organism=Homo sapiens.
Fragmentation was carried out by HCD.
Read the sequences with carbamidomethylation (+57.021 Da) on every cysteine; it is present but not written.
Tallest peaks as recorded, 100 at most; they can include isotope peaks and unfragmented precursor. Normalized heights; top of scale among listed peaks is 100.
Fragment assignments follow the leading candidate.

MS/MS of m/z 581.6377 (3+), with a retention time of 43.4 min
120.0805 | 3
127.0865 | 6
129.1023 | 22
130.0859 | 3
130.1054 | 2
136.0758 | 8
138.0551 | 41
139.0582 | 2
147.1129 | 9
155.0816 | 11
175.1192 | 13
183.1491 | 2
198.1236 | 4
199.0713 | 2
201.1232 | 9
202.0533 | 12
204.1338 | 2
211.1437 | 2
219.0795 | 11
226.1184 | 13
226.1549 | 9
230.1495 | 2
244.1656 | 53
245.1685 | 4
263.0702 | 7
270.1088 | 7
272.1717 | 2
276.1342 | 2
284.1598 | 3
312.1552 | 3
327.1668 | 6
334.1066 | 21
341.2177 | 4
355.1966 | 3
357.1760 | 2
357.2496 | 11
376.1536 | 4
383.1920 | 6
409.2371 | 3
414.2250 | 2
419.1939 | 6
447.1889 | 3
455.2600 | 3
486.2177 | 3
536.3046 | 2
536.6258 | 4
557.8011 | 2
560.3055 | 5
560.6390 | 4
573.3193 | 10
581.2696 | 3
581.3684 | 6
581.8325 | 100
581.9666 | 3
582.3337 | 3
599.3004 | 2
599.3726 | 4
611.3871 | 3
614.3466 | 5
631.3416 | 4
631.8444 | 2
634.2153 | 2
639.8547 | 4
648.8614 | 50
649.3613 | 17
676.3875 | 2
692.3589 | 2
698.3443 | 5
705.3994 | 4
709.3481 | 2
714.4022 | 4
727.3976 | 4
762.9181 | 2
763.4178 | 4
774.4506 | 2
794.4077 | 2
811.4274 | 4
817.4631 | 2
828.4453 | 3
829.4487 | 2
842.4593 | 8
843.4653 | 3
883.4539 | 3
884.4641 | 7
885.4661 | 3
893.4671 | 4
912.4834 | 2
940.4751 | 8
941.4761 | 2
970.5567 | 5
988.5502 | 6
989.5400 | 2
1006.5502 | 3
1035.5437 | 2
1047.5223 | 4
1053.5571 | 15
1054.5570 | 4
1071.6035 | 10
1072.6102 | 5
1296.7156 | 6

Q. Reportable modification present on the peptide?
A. Yes: oxidation on M2.

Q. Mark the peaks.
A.
* 147.1129 = y1
* 244.1656 = y2
* 357.2496 = y3
* 599.3726 = y5
* 714.4022 = y6
* 842.4593 = y7
* 970.5567 = y8
* 1071.6035 = y9
* 536.3046 = y9++
* 1296.7156 = y11
* 648.8614 = y11++
* 705.3994 = y12++
* 762.9181 = y13++
* 219.0795 = b2
* 334.1066 = b3
* 447.1889 = b4
* 129.1023 = y1-H2O
* 130.0859 = y1-NH3
* 226.1549 = y2-H2O
* 639.8547 = y11-H2O++
* 155.0816 = b2-CH4SO
* 270.1088 = b3-CH4SO
* 383.1920 = b4-CH4SO
* 709.3481 = b7-CH4SO
* 419.1939 = a4
* 560.3055 = precursor-CH4SO+++
* 327.1668 = int(PQT)
* 357.1760 = int(QDL)
* 376.1536 = int(M[Oxidation]DI)
* 455.2600 = int(PQTK)
* 486.2177 = int(QDLE)
* 698.3443 = int(PQTKQD)
* 130.1054 = y1-H2O isotope
* 245.1685 = y2 isotope
* 560.6390 = precursor-CH4SO+++ isotope
* 649.3613 = y11++ isotope
* 763.4178 = y13++ isotope
* 843.4653 = y7 isotope
* 1072.6102 = y9 isotope

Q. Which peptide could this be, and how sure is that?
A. AM[Oxidation]DIPQTKQDLELPK
Conf.: 99%

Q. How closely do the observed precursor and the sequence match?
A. The deviation from the calculated m/z of 581.6380 is -0.4 ppm.

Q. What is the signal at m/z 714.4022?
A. m/z 714.4022 corresponds to y6, i.e. the last 6 residues (DLELPK), charge 1+.